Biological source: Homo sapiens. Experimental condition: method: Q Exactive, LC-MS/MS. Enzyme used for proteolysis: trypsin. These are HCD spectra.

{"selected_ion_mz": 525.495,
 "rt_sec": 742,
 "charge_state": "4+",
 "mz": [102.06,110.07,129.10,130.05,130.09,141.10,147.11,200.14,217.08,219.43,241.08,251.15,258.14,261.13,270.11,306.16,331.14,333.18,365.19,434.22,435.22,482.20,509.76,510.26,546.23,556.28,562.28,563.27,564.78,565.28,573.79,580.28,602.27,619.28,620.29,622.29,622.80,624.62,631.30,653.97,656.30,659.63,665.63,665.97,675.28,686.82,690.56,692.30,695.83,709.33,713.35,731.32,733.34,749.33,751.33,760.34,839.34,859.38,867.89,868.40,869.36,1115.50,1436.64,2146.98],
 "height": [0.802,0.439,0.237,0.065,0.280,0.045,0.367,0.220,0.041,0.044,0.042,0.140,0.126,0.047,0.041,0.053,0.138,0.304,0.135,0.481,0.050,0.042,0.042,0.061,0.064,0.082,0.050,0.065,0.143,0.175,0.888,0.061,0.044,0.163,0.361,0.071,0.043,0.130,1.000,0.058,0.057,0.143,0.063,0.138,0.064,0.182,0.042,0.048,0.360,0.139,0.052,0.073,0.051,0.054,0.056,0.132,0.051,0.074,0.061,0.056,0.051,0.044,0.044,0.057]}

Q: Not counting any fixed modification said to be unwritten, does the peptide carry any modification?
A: No modification to report.

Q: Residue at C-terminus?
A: K, that is, lysine.

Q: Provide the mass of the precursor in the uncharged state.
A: 2097.951 Da, i.e. (m/z − 1.00728) × 4.

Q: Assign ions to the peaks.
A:
- 147.11: y1 +K
- 333.18: y3 +GE
- 434.22: y4 +T
- 563.27: y5 +E
- 620.29: y6 +G
- 749.33: y7 +E
- 509.76: y9²⁺ +RI
- 573.79: y10²⁺ +Q
- 631.30: y11²⁺ +D
- 695.83: y12²⁺ +E
- 760.34: y13²⁺ +E
- 867.89: y15²⁺ +TN
- 624.62: y16³⁺ +H
- 365.19: b3 +NIH
- 580.28: b5 +TN
- 709.33: b6 +E
- 619.28: b10²⁺
- 129.10: y1-H2O
- 130.09: y1-NH3
- 258.14: y2-H2O
- 602.27: y6-H2O
- 731.32: y7-H2O
- 564.78: y10-H2O²⁺
- 565.28: y10-NH3²⁺
- 686.82: y12-H2O²⁺
- 859.38: y15-NH3²⁺
- 562.28: b5-H2O
- 692.30: b6-NH3
- 200.14: a2
- 251.15: internal-IH
- 482.20: internal-HTNE
- 102.06: imm(E)
- 110.07: imm(H)

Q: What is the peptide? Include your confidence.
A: NIHTNEEDQRIEGETGEK
Match confidence: firm
Runners-up: nothing close